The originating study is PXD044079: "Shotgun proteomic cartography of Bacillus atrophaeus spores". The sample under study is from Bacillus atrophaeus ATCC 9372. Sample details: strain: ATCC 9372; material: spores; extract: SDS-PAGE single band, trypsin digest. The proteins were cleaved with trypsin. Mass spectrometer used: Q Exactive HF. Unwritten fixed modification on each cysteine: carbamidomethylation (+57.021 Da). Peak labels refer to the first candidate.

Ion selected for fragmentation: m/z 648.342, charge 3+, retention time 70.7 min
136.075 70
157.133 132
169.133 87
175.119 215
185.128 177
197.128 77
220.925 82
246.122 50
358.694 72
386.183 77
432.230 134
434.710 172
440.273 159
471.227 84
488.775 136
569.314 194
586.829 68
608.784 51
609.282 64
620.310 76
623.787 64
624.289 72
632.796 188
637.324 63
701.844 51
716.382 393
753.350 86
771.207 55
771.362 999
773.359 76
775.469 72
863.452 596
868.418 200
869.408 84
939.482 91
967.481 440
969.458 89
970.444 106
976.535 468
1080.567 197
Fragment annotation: 175.119 (y1) | 440.273 (y3) | 569.314 (y4) | 716.382 (y5) | 358.694 (y5^2) | 863.452 (y6) | 432.230 (y6^2) | 976.535 (y7) | 488.775 (y7^2) | 586.829 (y9^2) | 771.362 (b7) | 386.183 (b7^2) | 868.418 (b8) | 434.710 (b8^2) | 967.481 (b9) | 1080.567 (b10) | 753.350 (b7-18) | 157.133 (int(AI-28)) | 169.133 (int(PV-28)) | 185.128 (int(AI)) | 197.128 (int(PV))
Ranking:
  AAIRDEDPVLFFEHKR (secure)
PTMs: none
Theoretical neutral mass: 1942.0061 Da
Intensity explained: 77%
Bond coverage: 8 of 15
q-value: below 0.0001
From protein: Branched-chain alpha-keto acid dehydrogenase E1 subunit (BATR1942_10325, A0ABM5LYK0)
Order taken from the database: A1-D7, H14-K15